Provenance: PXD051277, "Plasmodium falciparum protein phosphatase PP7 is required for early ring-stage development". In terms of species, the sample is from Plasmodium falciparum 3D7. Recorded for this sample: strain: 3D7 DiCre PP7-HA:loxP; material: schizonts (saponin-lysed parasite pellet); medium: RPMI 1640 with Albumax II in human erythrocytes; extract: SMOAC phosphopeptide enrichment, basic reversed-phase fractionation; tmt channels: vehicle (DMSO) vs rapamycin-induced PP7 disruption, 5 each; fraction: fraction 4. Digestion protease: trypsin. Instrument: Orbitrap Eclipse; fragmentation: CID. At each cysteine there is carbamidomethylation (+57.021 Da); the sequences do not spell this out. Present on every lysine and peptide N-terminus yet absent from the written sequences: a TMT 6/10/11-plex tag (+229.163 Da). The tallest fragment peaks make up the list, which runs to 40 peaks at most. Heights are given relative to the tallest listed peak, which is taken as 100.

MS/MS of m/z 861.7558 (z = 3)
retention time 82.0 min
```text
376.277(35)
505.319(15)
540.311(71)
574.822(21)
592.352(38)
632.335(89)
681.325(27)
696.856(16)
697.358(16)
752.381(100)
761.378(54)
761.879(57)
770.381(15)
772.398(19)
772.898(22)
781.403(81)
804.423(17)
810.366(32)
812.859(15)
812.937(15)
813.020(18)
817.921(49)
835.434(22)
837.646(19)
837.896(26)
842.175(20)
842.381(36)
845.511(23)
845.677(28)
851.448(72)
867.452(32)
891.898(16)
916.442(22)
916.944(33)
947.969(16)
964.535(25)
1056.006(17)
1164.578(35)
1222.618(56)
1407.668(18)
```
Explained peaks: 376.277 [y1] | 505.319 [y2] | 592.352 [y3] | 752.381 [y4] | 851.448 [y5] | 964.535 [y6] | 1222.618 [y8] | 540.311 [b5^2+] | 681.325 [b7^2+] | 810.366 [b9^2+] | 916.442 [b11^2+] | 574.822 [b6-H3PO4^2+] | 632.335 [b7-H3PO4^2+] | 696.856 [b8-H3PO4^2+] | 761.378 [b9-H3PO4^2+] | 817.921 [b10-H3PO4^2+] | 867.452 [b11-H3PO4^2+] | 697.358 [b8-H3PO4^2+ isotope] | 761.879 [b9-H3PO4^2+ isotope] | 916.944 [b11^2+ isotope]
First choice: TFKEDS(ph)DEEIVCSEK - 95%
Modified residues: phosphorylation on S6; Elemental formula: C99[13C]12H179N21[15N]3O41PS; Theoretical neutral mass: 2582.2432 Da; Precursor mass error: +0.9 ppm; Explained intensity: 64%; Species: Plasmodium falciparum; Precursor neutral mass: 2582.246 Da; Residues whose order the peaks leave open: T1-D5, S6-D7